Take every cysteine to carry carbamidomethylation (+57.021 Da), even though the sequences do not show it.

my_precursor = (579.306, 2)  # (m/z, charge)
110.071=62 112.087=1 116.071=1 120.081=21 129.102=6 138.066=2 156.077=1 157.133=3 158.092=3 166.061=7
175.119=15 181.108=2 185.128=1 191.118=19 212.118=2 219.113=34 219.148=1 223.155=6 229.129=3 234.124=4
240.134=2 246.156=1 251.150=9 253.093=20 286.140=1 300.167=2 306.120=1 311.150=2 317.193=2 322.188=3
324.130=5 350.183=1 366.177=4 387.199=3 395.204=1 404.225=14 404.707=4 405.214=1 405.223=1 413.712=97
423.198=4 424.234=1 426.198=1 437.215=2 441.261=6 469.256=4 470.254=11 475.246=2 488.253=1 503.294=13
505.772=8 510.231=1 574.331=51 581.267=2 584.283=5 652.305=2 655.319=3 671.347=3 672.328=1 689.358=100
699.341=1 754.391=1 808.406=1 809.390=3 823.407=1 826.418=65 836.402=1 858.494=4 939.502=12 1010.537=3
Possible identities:
- FAIHDAVSAAR (confidence 0.99)
Share of listed intensity explained: 92%
Bonds covered: 10 of 10
From protein: Aldehyde oxidase (AOX1, Q06278)
Protein's organism: Homo sapiens
Annotation: 110.071 imm. H | 112.087 imm. R-NH3 | 120.081 imm. F | 157.133 int. AI-CO | 158.092 y1-NH3 | 175.119 y1 | 185.128 int. AI | 191.118 a2 | 219.113 b2 | 223.155 int. IH-CO | 229.129 y2-NH3 | 246.156 y2 | 251.150 int. IH | 253.093 int. HD | 286.140 int. DAV | 300.167 y3-NH3 | 317.193 y3 | 322.188 int. AIH | 324.130 int. HDA | 366.177 int. IHD | 387.199 y4-NH3 | 404.225 y4 | 404.707 y8-H2O^2+ | 413.712 y8^2+ | 423.198 int. HDAV | 437.215 int. AIHD | 441.261 a4 | 469.256 b4 | 470.254 y9^2+ | 503.294 y5 | 505.772 y10^2+ | 574.331 y6 | 584.283 b5 | 655.319 b6 | 671.347 y7-H2O | 672.328 y7-NH3 | 689.358 y7 | 754.391 b7 | 808.406 y8-H2O | 809.390 y8-NH3 | 823.407 b8-H2O | 826.418 y8 | 939.502 y9 | 1010.537 y10

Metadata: The origin of the sample is Homo sapiens. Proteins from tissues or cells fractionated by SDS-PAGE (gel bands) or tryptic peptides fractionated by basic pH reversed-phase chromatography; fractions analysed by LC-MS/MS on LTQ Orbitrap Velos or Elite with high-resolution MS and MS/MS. Fragmented by HCD.